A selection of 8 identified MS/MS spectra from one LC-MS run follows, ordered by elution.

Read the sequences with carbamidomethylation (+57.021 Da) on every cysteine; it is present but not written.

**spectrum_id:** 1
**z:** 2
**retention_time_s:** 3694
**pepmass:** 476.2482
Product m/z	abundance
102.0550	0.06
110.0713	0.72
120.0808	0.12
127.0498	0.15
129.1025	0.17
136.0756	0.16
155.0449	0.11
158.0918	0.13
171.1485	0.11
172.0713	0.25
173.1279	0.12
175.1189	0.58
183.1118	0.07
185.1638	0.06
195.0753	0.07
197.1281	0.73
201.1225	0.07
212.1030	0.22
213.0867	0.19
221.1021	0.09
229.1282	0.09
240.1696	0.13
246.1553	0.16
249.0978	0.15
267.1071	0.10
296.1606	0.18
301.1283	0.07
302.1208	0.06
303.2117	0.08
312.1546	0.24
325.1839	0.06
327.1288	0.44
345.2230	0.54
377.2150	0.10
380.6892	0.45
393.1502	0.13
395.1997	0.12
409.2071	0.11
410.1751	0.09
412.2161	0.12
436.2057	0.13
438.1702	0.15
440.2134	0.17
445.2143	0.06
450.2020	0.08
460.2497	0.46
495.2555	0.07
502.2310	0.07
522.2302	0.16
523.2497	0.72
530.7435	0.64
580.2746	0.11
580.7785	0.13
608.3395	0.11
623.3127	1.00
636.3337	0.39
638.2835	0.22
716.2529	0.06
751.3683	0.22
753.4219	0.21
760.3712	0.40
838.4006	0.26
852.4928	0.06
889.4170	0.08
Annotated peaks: 102.06 [imm E] | 136.08 [imm Y] | 158.09 [y1-NH3] | 173.13 [a2] | 175.12 [y1] | 183.11 [b2-H2O] | 201.12 [b2] | 395.20 [y3] | 638.28 [y5] | 751.37 [y6] | 838.40 [y7]
Call: LSLNEYGR (90%)
Protein: Phospholipid-transporting ATPase ABCA3 (Abca3, Q8R420)

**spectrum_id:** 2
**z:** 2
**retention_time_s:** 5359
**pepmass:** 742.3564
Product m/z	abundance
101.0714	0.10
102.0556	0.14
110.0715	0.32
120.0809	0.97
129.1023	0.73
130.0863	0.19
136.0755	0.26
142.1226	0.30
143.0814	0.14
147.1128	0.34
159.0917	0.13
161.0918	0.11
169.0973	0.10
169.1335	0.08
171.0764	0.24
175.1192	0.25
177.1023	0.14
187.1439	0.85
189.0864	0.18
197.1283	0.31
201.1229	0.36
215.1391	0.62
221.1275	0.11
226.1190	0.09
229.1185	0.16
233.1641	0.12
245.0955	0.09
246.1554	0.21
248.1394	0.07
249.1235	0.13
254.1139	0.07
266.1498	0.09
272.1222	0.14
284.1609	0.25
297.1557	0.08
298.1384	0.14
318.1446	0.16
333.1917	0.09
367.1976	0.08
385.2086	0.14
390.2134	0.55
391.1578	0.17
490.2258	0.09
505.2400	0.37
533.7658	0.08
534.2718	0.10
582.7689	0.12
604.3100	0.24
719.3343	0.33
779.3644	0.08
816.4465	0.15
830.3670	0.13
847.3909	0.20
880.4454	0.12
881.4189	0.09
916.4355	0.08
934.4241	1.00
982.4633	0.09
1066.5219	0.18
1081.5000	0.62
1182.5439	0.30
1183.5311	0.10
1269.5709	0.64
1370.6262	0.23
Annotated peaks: 101.07 [imm Q] | 120.08 [imm F] | 129.10 [y1-H2O] | 130.09 [y1-NH3] | 147.11 [y1] | 159.09 [imm W] | 161.09 [internal-TS-CO] | 171.08 [internal-TS-H2O] | 187.14 [a2] | 189.09 [internal-TS] | 197.13 [b2-H2O] | 215.14 [b2] | 221.13 [internal-TF-CO] | 249.12 [internal-TF] | 272.12 [internal-VDG] | 284.16 [b3-H2O] | 333.19 [y2] | 385.21 [b4-H2O] | 390.21 [y3] | 505.24 [y4] | 582.77 [y10-H2O²⁺] | 604.31 [y5] | 719.33 [y6] | 830.37 [y7-NH3] | 847.39 [y7] | 934.42 [y8] | 1081.50 [y9] | 1182.54 [y10] | 1269.57 [y11] | 1370.63 [y12]
Call: ITSTFSQDVDGWK (99%)
Protein: Laminin subunit gamma-2 (Lamc2, Q61092)

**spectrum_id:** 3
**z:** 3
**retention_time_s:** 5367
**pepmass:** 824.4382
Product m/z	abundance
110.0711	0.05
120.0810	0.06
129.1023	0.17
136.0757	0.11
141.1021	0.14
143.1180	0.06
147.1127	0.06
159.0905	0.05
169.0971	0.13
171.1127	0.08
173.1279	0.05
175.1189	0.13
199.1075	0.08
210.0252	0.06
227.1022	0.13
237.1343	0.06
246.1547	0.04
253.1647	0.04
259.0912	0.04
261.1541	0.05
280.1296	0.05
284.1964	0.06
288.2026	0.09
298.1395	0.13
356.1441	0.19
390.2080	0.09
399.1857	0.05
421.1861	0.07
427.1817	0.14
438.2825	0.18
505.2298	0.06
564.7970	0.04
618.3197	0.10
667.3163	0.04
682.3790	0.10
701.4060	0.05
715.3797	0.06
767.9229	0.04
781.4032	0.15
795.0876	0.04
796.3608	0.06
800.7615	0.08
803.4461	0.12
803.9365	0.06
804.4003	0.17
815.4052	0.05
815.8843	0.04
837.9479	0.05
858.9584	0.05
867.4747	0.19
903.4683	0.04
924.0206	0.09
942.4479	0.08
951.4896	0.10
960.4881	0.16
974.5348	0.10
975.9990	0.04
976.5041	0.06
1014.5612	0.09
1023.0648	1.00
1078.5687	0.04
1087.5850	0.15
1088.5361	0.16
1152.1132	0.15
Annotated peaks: 110.07 [imm H] | 141.10 [a2] | 143.12 [internal-GI-CO] | 169.10 [b2] | 171.11 [internal-GI] | 175.12 [y1] | 199.11 [internal-PT] | 227.10 [internal-PE] | 237.13 [internal-HV] | 259.09 [internal-EE] | 280.13 [b3-H2O] | 288.20 [y2] | 298.14 [b3] | 356.14 [internal-PEE] | 399.19 [a4] | 427.18 [b4] | 701.41 [y5] | 767.92 [y13²⁺] | 800.76 [y21³⁺] | 803.45 [y14²⁺] | 858.96 [y15-NH3²⁺] | 867.47 [y15²⁺] | 924.02 [y16²⁺] | 974.53 [y17²⁺] | 1014.56 [y18-NH3²⁺] | 1023.06 [y18²⁺] | 1087.59 [y19²⁺] | 1152.11 [y20²⁺]
Call: APEEPTIQANVVGIHVDRQELR (99%)
Protein: Cell surface glycoprotein MUC18 (Mcam, Q8R2Y2)

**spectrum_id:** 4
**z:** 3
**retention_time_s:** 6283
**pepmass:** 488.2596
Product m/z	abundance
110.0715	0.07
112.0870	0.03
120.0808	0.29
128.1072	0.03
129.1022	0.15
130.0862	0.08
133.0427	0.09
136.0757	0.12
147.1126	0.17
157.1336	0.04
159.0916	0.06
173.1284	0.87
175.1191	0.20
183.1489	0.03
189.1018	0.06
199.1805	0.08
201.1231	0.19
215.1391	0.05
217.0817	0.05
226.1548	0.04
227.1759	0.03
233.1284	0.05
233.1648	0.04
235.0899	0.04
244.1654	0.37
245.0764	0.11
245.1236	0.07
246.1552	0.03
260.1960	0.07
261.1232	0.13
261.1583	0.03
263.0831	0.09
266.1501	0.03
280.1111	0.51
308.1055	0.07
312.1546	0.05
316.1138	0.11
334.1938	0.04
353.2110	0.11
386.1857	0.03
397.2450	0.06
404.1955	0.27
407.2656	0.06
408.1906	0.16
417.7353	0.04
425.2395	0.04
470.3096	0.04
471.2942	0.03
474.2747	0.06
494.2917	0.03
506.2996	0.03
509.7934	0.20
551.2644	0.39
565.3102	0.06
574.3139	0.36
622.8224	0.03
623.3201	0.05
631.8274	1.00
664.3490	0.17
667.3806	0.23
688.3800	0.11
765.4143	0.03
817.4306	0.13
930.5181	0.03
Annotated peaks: 112.09 [imm R-NH3] | 120.08 [imm F] | 173.13 [a2] | 175.12 [y1] | 201.12 [b2] | 217.08 [internal-DE-CO] | 233.16 [internal-FI-CO] | 245.08 [internal-DE] | 261.16 [internal-FI] | 316.11 [internal-DEA] | 353.21 [y5²⁺] | 417.74 [y6²⁺] | 474.27 [y7²⁺] | 509.79 [y8²⁺] | 565.31 [y9-H2O²⁺] | 574.31 [y9²⁺] | 622.82 [y10-H2O²⁺] | 623.32 [y10-NH3²⁺] | 631.83 [y10²⁺] | 817.43 [y6-NH3] | 930.52 [y7-NH3]
Call: SLDEAIEFINRR (99%)
Protein: Aldehyde dehydrogenase family 3 member B2 (Aldh3b2, E9Q3E1)

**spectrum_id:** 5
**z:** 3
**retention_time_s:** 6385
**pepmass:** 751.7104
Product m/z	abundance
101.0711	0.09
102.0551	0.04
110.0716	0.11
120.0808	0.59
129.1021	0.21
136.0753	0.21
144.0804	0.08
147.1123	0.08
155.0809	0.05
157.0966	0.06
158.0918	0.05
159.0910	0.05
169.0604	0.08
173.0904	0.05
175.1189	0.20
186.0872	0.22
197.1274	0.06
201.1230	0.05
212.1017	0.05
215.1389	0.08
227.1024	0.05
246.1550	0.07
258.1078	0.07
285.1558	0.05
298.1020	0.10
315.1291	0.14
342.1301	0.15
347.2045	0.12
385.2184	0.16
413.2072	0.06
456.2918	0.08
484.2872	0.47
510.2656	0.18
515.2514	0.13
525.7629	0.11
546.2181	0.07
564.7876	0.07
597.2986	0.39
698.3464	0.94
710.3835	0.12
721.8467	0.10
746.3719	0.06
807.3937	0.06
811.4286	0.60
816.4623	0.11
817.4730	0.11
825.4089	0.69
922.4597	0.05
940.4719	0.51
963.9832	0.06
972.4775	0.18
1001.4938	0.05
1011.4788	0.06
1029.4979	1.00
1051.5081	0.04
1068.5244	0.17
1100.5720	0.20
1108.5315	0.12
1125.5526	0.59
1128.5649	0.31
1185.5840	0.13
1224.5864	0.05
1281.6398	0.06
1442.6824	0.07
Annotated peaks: 101.07 [imm Q] | 102.06 [imm E] | 120.08 [b2-NH3²⁺] | 129.10 [internal-GV-CO] | 136.08 [imm Y] | 155.08 [internal-TA-H2O] | 157.10 [internal-GV] | 158.09 [y1-NH3] | 173.09 [internal-TA] | 175.12 [y1] | 186.09 [internal-GQ] | 197.13 [internal-VP] | 215.14 [internal-IT] | 227.10 [internal-PE] | 246.16 [y2] | 258.11 [internal-QE] | 285.16 [internal-VGQ] | 315.13 [internal-GQE] | 342.13 [internal-PED] | 347.20 [y3] | 385.22 [b3] | 413.21 [b7²⁺] | 456.29 [a4] | 484.29 [b4] | 510.27 [y4] | 515.25 [b9²⁺] | 525.76 [y9-H2O²⁺] | 546.22 [internal-PEDFG] | 564.79 [b10²⁺] | 597.30 [y5] | 698.35 [y6] | 710.38 [b6] | 721.85 [b13²⁺] | 807.39 [b7-H2O] | 811.43 [y7] | 825.41 [b7] | 922.46 [y8-H2O] | 940.47 [y8] | 972.48 [b8] | 1011.48 [b9-H2O] | 1029.50 [b9] | 1051.51 [y9-NH3] | 1068.52 [y9] | 1100.57 [a10] | 1108.53 [y10-NH3] | 1125.55 [y10] | 1128.56 [b10] | 1185.58 [b11] | 1281.64 [y12] | 1442.68 [b13]
Call: RVEVPEDFGVGQEITSYTAR (99%)
Protein: Cadherin-1 (Cdh1, P09803)

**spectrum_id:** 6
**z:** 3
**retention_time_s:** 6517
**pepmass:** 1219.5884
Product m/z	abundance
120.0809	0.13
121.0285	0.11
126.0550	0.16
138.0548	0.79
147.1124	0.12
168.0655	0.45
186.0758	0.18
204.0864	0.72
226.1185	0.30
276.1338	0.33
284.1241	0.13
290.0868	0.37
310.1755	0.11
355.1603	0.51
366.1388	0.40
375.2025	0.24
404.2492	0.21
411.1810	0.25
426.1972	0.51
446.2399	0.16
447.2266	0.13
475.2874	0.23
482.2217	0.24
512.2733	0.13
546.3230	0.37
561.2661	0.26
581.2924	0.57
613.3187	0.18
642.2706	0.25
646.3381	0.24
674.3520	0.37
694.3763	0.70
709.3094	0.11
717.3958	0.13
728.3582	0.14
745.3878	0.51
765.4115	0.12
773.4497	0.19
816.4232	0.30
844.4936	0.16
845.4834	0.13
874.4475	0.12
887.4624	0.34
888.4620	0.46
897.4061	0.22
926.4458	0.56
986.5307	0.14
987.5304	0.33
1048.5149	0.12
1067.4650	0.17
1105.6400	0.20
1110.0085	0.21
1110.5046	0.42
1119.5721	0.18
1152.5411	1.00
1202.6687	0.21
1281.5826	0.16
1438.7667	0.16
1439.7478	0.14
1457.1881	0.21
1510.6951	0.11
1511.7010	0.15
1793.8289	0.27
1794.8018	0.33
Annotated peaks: 120.08 [imm F] | 147.11 [y1] | 276.13 [b2] | 284.12 [internal-PAD] | 310.18 [y2] | 355.16 [internal-PQE] | 375.20 [b3] | 426.20 [internal-PQEA] | 446.24 [b4] | 482.22 [internal-PPTDA] | 512.27 [y4] | 581.29 [internal-PPTDAV] | 613.32 [y5] | 642.27 [internal-PADTQE] | 674.35 [b6] | 717.40 [a7] | 745.39 [b7] | 897.41 [y16²⁺] | 926.45 [y8] | 1110.01 [y20²⁺] | 1110.50 [y20²⁺ 13C] | 1152.54 [y10] | 1281.58 [y11] | 1438.77 [b14] | 1510.70 [y13] | 1511.70 [y13 13C]
Call: FQVAVEAPPTDAVLPQEAPADTQEPEPTDTTTYK (90%)
Protein: NADH dehydrogenase (Ubiquinone) flavoprotein 3 (Ndufv3, Q91WP8)

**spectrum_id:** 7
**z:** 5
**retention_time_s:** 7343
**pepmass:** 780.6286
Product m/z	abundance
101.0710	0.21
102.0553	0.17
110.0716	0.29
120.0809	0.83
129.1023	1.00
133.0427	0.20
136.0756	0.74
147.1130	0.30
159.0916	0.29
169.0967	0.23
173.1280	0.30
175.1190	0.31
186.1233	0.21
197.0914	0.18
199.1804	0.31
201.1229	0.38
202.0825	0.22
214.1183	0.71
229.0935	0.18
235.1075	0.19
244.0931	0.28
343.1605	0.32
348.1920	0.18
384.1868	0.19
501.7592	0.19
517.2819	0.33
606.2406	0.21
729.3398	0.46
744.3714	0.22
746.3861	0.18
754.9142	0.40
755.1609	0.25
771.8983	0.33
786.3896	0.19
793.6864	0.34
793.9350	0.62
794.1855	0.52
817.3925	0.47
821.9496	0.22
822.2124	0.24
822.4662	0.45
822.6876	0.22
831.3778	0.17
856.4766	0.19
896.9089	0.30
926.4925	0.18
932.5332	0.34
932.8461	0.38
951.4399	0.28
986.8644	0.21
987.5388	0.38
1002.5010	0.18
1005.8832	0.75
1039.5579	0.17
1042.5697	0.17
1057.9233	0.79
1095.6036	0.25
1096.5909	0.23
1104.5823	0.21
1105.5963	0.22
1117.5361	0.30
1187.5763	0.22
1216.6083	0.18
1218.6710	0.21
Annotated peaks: 101.07 [imm Q] | 110.07 [imm H] | 120.08 [imm F] | 129.10 [y1-H2O] | 136.08 [imm Y] | 147.11 [y1] | 186.12 [a2] | 197.09 [b2-NH3] | 214.12 [b2] | 501.76 [y10²⁺] | 744.37 [y15²⁺] | 817.39 [y8] | 822.47 [y24³⁺] | 932.53 [y27³⁺] | 986.86 [y28³⁺] | 1002.50 [y10] | 1005.88 [y29³⁺] | 1057.92 [y31³⁺] | 1095.60 [y32³⁺] | 1104.58 [b11] | 1117.54 [y11] | 1216.61 [y12]
Call: VNNSSLIGVGYTQTLRPGVKLTLSALVDGKSFNAGGHK (90%)
Protein: Non-selective voltage-gated ion channel VDAC2 (Vdac2, Q60930)

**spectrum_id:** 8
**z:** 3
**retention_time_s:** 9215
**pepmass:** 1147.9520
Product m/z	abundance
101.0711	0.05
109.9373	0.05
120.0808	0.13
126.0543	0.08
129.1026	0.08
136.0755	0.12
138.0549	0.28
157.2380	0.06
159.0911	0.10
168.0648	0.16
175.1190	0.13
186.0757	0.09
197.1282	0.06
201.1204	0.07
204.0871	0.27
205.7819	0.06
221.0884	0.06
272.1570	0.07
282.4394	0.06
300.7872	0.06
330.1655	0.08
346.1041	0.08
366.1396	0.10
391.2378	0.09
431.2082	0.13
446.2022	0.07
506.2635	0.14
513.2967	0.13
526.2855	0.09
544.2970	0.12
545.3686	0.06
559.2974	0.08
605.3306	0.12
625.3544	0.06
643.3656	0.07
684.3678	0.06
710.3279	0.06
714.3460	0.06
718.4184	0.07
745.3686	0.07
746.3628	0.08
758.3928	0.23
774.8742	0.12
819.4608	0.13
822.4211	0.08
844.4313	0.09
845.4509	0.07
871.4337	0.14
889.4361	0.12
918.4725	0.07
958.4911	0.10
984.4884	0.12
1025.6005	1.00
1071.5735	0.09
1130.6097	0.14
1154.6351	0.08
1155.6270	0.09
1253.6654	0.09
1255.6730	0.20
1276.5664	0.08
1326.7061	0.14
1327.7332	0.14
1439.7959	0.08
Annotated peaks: 101.07 [imm Q] | 159.09 [imm W] | 175.12 [y1] | 272.16 [internal-LAS] | 330.17 [internal-DTL] | 431.21 [internal-TESL] | 446.20 [b4] | 513.30 [y9²⁺] | 559.30 [b5] | 745.37 [b6] | 844.43 [b7] | 958.49 [b8] | 1025.60 [y9] | 1071.57 [b9] | 1154.64 [y10] | 1255.67 [y11] | 1326.71 [y12] | 1439.80 [y13]
Call: AVQM[Oxidation]LWVNLIM[Oxidation]DTLASLALATEPPTESLLLR (90%)
Protein: Plasma membrane calcium-transporting ATPase 1 (Atp2b1, G5E829)

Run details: The sample was obtained from Mus musculus. Recorded for this sample: genotype: wild type; material: lung; extract: integral membrane fraction (carbonate-extracted); time: adult. The protease here was trypsin.